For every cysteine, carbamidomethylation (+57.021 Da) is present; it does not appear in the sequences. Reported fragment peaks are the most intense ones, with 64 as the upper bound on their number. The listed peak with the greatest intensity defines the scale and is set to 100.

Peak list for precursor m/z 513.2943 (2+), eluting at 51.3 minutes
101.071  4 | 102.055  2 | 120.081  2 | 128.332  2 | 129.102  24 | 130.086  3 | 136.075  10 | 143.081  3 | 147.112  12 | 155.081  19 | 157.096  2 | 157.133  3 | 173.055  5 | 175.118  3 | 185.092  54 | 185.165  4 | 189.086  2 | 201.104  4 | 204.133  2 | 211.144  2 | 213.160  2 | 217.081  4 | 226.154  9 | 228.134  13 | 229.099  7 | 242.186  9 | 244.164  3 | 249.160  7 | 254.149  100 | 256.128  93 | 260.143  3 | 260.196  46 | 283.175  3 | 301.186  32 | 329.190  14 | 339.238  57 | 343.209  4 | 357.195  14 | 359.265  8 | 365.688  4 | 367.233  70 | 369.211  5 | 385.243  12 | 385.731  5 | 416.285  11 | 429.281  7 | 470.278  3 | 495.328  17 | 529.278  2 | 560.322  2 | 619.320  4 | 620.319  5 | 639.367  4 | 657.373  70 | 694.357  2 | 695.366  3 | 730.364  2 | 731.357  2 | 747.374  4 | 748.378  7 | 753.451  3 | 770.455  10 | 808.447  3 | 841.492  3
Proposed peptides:
  [+42.0106]-AAALPMKPGK, 0.99
Mass error: +0.1 ppm
Explained intensity: 44%
Backbone bonds with an ion: 8 of 9
From protein: Small ribosomal subunit protein uS10 domain-containing protein (AXG93_601s1130, A0A176WMR4)
Measured neutral mass: 1024.574 Da
Identified fragments:
101.071  4 none | 102.055  2 none | 120.081  2 none | 128.332  2 none | 129.102  24 y1-18 | 130.086  3 y1-17 | 136.075  10 none | 143.081  3 none | 147.112  12 y1 | 155.081  19 none | 157.096  2 a2 | 157.133  3 none | 173.055  5 none | 175.118  3 none | 185.092  54 b2 | 185.165  4 none | 189.086  2 none | 201.104  4 none | 204.133  2 y2 | 211.144  2 none | 213.160  2 none | 217.081  4 none | 226.154  9 none | 228.134  13 a3 | 229.099  7 none | 242.186  9 none | 244.164  3 none | 249.160  7 none | 254.149  100 none | 256.128  93 b3 | 260.143  3 none | 260.196  46 none | 283.175  3 y3-18 | 301.186  32 y3 | 329.190  14 y6(2+) | 339.238  57 none | 343.209  4 none | 357.195  14 internal PMK | 359.265  8 none | 365.688  4 none | 367.233  70 none | 369.211  5 b4 | 385.243  12 none | 385.731  5 y7(2+) | 416.285  11 none | 429.281  7 y4 | 470.278  3 internal LPMK | 495.328  17 none | 529.278  2 none | 560.322  2 y5 | 619.320  4 none | 620.319  5 none | 639.367  4 none | 657.373  70 y6 | 694.357  2 none | 695.366  3 none | 730.364  2 none | 731.357  2 none | 747.374  4 none | 748.378  7 none | 753.451  3 none | 770.455  10 y7 | 808.447  3 none | 841.492  3 y8

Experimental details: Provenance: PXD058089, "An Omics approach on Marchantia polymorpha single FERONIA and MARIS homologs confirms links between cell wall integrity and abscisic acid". The sample was sourced from Marchantia polymorpha. Enzymatic digestion was performed using trypsin. Setup: Q Exactive Plus, HCD.